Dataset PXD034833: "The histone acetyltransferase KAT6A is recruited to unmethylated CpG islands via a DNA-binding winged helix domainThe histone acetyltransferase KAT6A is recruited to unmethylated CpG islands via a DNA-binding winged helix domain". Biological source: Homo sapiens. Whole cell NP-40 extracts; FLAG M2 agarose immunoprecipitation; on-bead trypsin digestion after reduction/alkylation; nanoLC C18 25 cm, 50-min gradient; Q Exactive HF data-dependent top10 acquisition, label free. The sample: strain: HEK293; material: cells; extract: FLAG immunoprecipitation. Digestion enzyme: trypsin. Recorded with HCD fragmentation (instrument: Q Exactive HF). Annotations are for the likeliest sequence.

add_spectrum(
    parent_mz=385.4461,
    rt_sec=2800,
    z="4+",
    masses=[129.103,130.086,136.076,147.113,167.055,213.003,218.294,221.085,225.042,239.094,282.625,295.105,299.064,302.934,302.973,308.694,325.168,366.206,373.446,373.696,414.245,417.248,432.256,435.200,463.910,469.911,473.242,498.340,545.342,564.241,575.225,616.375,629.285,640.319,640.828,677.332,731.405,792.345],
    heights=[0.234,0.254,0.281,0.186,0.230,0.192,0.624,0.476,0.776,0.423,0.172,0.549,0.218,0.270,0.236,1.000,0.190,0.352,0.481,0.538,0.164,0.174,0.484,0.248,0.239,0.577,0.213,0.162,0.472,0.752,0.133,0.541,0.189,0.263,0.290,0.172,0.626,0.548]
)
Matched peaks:
308.694	y5^2
564.241	internal-YRDE
731.405	y6
469.911	y11^3
616.375	y5
432.256	y3
545.342	y4
366.206	y6^2
136.076	imm Y
130.086	y1-NH3
435.200	internal-YRD
129.103	y1-H2O
147.113	y1
414.245	y3-H2O
Putative peptide: MYRDELDALREK
Match probability: 99%
PTMs: none
Formula: C65H107N19O22S
Precursor mass error: -0.4 ppm
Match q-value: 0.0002
Source protein: Girdin (CCDC88A, Q3V6T2)
Protein positions: 307-318
Protein's organism: Homo sapiens
Precursor neutral mass: 1537.755 Da
Residues the ladder does not order: Y2-L6, R10-E11